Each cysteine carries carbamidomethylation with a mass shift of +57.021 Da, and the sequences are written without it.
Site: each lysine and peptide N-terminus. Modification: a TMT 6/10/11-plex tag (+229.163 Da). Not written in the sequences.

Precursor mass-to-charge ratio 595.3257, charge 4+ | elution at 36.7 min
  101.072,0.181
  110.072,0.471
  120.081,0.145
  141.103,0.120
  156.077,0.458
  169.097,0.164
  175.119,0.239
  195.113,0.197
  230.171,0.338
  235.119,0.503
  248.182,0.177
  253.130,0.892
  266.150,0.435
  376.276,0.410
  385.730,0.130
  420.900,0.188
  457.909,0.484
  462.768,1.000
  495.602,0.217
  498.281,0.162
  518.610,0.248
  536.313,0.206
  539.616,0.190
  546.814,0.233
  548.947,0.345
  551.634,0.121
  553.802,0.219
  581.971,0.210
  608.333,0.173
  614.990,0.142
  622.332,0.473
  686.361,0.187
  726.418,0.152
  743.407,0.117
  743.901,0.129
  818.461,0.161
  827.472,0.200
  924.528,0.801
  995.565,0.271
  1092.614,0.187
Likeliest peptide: KTCEEHQLCVVAVLPH, 0.99
Mods: only the fixed ones
Matched intensity: 44%
Backbone bonds with an ion: 9 of 15
Protein match: Protein disulfide-isomerase A6 (Pdia6, Q63081)
Protein's organism: Rattus norvegicus
Order not fixed by the main ion series: K1-E5, A12-L14
Annotated peaks: Imm-Q = 101.072; Imm-H = 110.072; y1 = 156.077; whole tag = 230.171; y2-H2O = 235.119; y2 = 253.130; b7^3+ = 457.909; b8^3+ = 495.602; b9^3+ = 548.947; b5^2+ = 553.802; b10^3+ = 581.971; b11^3+ = 614.990; b6^2+ = 622.332; b7^2+ = 686.361

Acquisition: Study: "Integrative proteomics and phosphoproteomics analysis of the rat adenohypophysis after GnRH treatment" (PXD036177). Sample from Rattus norvegicus. Peptides were produced with trypsin as the protease. Fragmentation by HCD; spectra measured on Q Exactive HF.